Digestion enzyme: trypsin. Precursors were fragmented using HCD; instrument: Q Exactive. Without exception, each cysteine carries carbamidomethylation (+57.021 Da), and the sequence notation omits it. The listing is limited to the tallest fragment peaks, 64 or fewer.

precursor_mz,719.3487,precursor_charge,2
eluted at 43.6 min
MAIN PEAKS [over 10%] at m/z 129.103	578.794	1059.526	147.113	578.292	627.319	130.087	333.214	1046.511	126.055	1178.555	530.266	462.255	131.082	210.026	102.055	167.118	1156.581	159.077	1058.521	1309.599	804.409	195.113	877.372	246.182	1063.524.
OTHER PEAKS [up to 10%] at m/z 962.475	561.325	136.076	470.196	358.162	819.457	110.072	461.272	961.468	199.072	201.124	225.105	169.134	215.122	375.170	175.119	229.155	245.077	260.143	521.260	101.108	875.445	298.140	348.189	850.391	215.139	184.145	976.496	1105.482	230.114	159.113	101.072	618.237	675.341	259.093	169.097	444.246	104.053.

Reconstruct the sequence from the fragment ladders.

The precursor has m/z 719.3487 and charge 2+, which gives a neutral mass of 1436.683 Da.

We read the y series from the C-terminus, starting from water plus a proton (19.018):
y1 147.113: +128.095 = K
y2 246.182: +99.069 = V
y3 333.214: +87.032 = S
y4 462.255: +129.041 = E
y5 561.325: +99.070 = V
y7 804.409: +243.084 = a gap that could be D + Q, or E + N, or G + W
y8 875.445: +71.036 = A
y9 976.496: +101.051 = T
y10 1063.524: +87.028 = S
y11 1178.555: +115.031 = D
y12 1309.599: +131.044 = M
Spacing between the final y ion and MH+: 128.09 = K

b-ion ladder, read starting at the N-terminus, from a single proton (1.007):
b2 260.143: +259.136 = a gap that could be K + M
b3 375.170: +115.027 = D
b? 877.372: +502.202 = a gap of unknown composition
b? 1105.482: +228.110 = a gap that could be D + L/I, or E + V, or M + P
(MH+ - H2O) less the final b ion: 314.20 = a gap of unknown composition

Reading, N- to C-terminus: KMDSTA<gap 243.084>VESVK (unresolved stretches are given as masses).

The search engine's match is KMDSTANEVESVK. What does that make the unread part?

243.084 Da is NE, whose residues add up to 243.086.
Whole peptide: calculated 1436.682 Da, measured 1436.683.

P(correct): 99%
Fragment annotation: 129.103 (y1-18), 147.113 (y1), 130.087 (y1-17), 333.214 (y3), 1046.511 (y10-17), 1178.555 (y11), 462.255 (y4), 102.055 (immonium E), 1309.599 (y12), 804.409 (y7), 877.372 (b8), 246.182 (y2), 1063.524 (y10), 561.325 (y5), 358.162 (internal EVE), 375.170 (b3), 229.155 (y2-17), 260.143 (b2), 101.108 (a1), 875.445 (y8), 976.496 (y9), 1105.482 (b10), 444.246 (y4-18), 104.053 (immonium M)